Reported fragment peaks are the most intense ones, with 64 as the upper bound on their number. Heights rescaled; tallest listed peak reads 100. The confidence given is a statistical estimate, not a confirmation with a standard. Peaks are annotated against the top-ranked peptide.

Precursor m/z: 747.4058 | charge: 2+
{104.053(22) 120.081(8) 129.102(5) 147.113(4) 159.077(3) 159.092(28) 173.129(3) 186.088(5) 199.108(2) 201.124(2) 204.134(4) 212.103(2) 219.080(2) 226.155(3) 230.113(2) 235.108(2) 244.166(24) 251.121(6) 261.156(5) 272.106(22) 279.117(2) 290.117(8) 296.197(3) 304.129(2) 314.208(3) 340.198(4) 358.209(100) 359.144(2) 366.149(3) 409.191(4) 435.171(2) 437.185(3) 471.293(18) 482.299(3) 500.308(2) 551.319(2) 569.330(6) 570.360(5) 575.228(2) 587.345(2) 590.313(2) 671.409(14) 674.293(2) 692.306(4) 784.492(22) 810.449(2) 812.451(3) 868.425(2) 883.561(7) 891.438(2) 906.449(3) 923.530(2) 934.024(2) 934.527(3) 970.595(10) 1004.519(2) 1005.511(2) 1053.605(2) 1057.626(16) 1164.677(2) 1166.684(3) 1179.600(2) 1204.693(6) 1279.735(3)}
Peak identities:
ion	m/z
y1 +K	147.113
y2 +G	204.134
y3 +G	261.156
y4 +P	358.209
y5 +I	471.293
y6 +V	570.360
y7 +T	671.409
y8 +I	784.492
y9 +V	883.561
y10 +S	970.595
y11 +S	1057.626
y12 +F	1204.693
b2 +AS	159.077
b3 +M	290.117
b4 +F	437.185
y1-H2O	129.102
y4-H2O	340.198
b3-H2O	272.106
b7-H2O	692.306
b10-H2O	1005.511
a4	409.191
internal TV-CO	173.129
internal TV	201.124
internal PGG	212.103
internal SM	219.080
internal FS	235.108
internal MF-CO	251.121
internal MF	279.117
internal VIT-H2O	296.197
internal VIT	314.208
internal SMF	366.149
imm. M	104.053
imm. F	120.081
Peptide: ASMFSSVITVIPGGK (confidence 99%)
PTMs: none | Elemental formula: C67H112N16O20S | Theoretical neutral mass: 1492.7960 Da | Precursor mass error: +0.7 ppm | Bonds covered: 13 of 14 | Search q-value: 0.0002

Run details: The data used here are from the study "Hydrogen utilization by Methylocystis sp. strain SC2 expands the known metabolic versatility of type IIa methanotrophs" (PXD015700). Sample: Methylocystis hydrogenophila. Sample details: strain: SC2; material: cells. Proteolysis was carried out with trypsin. Acquisition was done on Q Exactive.